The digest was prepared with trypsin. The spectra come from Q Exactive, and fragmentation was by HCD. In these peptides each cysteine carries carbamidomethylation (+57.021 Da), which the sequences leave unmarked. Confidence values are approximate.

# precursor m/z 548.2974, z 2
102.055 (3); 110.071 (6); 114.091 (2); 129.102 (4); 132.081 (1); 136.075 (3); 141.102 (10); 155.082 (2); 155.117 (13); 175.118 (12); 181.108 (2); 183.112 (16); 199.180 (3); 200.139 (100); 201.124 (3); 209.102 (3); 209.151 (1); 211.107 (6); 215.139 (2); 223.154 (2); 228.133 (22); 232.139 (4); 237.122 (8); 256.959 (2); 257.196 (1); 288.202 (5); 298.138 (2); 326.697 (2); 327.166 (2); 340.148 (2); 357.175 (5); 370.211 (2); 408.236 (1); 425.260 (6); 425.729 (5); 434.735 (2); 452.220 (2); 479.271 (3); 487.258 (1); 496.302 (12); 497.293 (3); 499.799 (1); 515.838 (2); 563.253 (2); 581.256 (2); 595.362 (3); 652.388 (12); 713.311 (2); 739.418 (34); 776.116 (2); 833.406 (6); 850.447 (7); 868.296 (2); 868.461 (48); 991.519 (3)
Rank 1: NIESGVAHIR
Estimated probability: 99%
Calculated mass: 1094.5833 Da; Precursor error: -2.7 ppm; Bond coverage: 8 of 9; Order not fixed by the main ion series: N1-I2
Annotation:
102.055 (3) <imm E>; 110.071 (6) <imm H>; 114.091 (2) <?>; 129.102 (4) <?>; 132.081 (1) <?>; 136.075 (3) <?>; 141.102 (10) <?>; 155.082 (2) <?>; 155.117 (13) <?>; 175.118 (12) <y1+>; 181.108 (2) <AH-CO internal>; 183.112 (16) <?>; 199.180 (3) <?>; 200.139 (100) <a2+>; 201.124 (3) <?>; 209.102 (3) <AH internal>; 209.151 (1) <?>; 211.107 (6) <b2-NH3+>; 215.139 (2) <?>; 223.154 (2) <?>; 228.133 (22) <b2+>; 232.139 (4) <?>; 237.122 (8) <?>; 256.959 (2) <?>; 257.196 (1) <?>; 288.202 (5) <y2+>; 298.138 (2) <?>; 326.697 (2) <y6++>; 327.166 (2) <?>; 340.148 (2) <b3-NH3+>; 357.175 (5) <b3+>; 370.211 (2) <y7++>; 408.236 (1) <y3-NH3+>; 425.260 (6) <y3+>; 425.729 (5) <y8-H2O++>; 434.735 (2) <y8++>; 452.220 (2) <?>; 479.271 (3) <y4-NH3+>; 487.258 (1) <?>; 496.302 (12) <y4+>; 497.293 (3) <?>; 499.799 (1) <?>; 515.838 (2) <?>; 563.253 (2) <?>; 581.256 (2) <?>; 595.362 (3) <y5+>; 652.388 (12) <y6+>; 713.311 (2) <?>; 739.418 (34) <y7+>; 776.116 (2) <?>; 833.406 (6) <?>; 850.447 (7) <y8-H2O+>; 868.296 (2) <?>; 868.461 (48) <y8+>; 991.519 (3) <?>